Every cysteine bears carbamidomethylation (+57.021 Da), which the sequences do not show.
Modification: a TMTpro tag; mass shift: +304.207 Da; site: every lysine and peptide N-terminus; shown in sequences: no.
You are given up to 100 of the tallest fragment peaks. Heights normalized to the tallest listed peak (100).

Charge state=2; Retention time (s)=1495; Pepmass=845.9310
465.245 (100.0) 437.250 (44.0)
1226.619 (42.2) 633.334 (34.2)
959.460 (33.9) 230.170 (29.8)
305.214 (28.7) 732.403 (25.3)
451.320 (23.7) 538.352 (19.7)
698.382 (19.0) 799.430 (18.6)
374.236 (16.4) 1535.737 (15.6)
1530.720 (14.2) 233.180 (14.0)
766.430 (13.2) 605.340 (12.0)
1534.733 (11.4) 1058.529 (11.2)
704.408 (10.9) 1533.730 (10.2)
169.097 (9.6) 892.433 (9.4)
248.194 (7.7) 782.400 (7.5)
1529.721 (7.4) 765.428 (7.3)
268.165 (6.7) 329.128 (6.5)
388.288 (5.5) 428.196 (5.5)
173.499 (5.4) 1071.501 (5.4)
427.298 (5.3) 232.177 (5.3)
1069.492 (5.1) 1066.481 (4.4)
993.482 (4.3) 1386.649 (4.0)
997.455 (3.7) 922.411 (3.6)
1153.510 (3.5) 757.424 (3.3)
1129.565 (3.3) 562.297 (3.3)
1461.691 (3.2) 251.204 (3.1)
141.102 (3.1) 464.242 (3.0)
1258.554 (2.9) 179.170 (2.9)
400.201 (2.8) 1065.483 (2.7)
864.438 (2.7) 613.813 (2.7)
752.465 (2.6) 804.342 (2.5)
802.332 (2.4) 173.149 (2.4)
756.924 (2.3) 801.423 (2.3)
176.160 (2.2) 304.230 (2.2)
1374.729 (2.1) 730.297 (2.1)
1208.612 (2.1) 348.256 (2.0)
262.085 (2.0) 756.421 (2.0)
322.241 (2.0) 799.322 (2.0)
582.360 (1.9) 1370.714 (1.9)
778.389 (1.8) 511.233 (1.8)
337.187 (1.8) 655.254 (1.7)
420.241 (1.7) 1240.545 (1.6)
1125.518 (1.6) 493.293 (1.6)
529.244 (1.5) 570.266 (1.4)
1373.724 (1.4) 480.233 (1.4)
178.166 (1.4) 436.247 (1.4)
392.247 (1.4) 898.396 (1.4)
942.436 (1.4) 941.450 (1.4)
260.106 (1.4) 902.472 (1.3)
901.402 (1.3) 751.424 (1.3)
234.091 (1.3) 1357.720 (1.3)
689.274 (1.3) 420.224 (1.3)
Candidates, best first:
1. CPAVCTCSK, probability 99%
Chemical formula: C57[13C]14H121N15[15N]4O21S3
Calculated monoisotopic mass: 1689.8498 Da
Mass error: -1.4 ppm
Intensity explained: 64%
Bonds covered: 8 of 8
Precursor neutral mass: 1689.847 Da
Stretches of unproven order: none
Peak assignments:
| m/z | ion |
|---|---|
| 141.102 | int(PA-CO) |
| 169.097 | int(PA) |
| 234.091 | int(CT-CO) |
| 260.106 | int(VC) |
| 262.085 | int(CT) |
| 268.165 | int(PAV) |
| 305.214 | intact tag |
| 428.196 | int(PAVC) |
| 437.250 | a1+ |
| 451.320 | y1+ |
| 465.245 | b1+ |
| 480.233 | y5++ |
| 529.244 | int(PAVCT) |
| 538.352 | y2+ |
| 562.297 | b2+ |
| 605.340 | a3+ |
| 613.813 | y8++ |
| 633.334 | b3+ |
| 689.274 | int(PAVCTC) |
| 698.382 | y3+ |
| 704.408 | a4+ |
| 732.403 | b4+ |
| 782.400 | y4-NH3+ |
| 799.430 | y4+ |
| 864.438 | a5+ |
| 892.433 | b5+ |
| 941.450 | y5-H2O+ |
| 942.436 | y5-NH3+ |
| 959.460 | y5+ |
| 993.482 | b6+ |
| 1058.529 | y6+ |
| 1125.518 | a7+ |
| 1129.565 | y7+ |
| 1153.510 | b7+ |
| 1208.612 | y8-H2O+ |
| 1226.619 | y8+ |
| 1240.545 | b8+ |

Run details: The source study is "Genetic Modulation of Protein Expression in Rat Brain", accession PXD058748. organism=Rattus norvegicus. The sample: material: whole brain. For digestion, trypsin was used. Instrument used: Orbitrap Fusion. Fragmentation used: HCD.